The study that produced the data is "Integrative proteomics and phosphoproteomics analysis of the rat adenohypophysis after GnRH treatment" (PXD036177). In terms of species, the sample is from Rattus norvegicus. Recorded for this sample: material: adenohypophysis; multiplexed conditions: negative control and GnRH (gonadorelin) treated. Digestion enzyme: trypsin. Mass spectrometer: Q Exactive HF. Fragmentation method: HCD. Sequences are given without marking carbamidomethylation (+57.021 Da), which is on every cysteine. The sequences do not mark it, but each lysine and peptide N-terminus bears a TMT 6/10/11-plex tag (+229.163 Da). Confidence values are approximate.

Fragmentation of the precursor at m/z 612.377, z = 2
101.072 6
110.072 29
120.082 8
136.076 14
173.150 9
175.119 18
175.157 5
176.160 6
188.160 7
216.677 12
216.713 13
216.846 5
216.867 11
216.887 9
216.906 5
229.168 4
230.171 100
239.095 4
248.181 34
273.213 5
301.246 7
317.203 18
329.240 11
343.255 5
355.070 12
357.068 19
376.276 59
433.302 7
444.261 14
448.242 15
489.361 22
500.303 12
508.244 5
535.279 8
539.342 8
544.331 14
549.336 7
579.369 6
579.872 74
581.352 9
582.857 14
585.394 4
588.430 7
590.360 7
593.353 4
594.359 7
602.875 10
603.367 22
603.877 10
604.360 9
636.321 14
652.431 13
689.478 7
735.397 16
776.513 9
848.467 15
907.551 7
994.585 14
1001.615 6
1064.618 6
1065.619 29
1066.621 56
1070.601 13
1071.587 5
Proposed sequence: SMSTVLK - toss-up, 55% / SMSTVIK - toss-up, 40%
Leucine and isoleucine cannot be told apart here.
Peak identities under the best match:
376.276: y1
489.361: y2
588.430: y3
689.478: y4
776.513: y5
907.551: y6
317.203: b1
448.242: b2
535.279: b3
636.321: b4
735.397: b5
848.467: b6
603.367: precursor-H2O++
230.171: tag ion